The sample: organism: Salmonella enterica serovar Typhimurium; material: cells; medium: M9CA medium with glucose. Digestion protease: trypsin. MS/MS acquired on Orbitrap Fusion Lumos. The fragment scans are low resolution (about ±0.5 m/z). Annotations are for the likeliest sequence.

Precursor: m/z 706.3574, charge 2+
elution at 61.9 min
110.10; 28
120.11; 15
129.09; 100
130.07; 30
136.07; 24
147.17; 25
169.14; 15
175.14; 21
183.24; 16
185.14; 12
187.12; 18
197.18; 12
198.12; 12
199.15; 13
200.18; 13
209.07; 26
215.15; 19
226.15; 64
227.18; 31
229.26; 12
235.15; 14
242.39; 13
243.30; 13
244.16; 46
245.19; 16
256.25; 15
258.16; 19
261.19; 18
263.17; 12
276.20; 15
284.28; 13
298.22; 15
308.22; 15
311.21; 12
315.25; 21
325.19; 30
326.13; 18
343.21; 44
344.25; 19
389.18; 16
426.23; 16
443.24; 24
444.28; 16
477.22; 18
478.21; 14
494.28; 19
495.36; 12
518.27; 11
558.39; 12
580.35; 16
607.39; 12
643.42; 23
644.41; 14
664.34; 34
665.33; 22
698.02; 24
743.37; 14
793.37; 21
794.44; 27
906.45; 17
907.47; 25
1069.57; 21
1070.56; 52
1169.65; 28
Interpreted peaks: 147.17 [y1 +K] | 276.20 [y2 +E] | 494.28 [y3 +W[Dioxidation]] | 607.39 [y4 +L] | 664.34 [y5 +G] | 793.37 [y6 +E] | 906.45 [y7 +L] | 1069.57 [y8 +Y] | 244.16 [b2 +DK] | 343.21 [b3 +V] | 129.09 [y1-H2O] | 258.16 [y2-H2O] | 477.22 [y3-NH3] | 226.15 [b2-H2O] | 325.19 [b3-H2O] | 315.25 [a3] | 136.07 [imm. Y]
Proposed peptide: DKVYLEGLW[Dioxidation]EK (probable)
PTMs: dioxidation on W9
Precursor error: -2.0 ppm
Share of listed intensity explained: 38%
Bond coverage: 9 of 10
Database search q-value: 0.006
Order taken from the database: D1-K2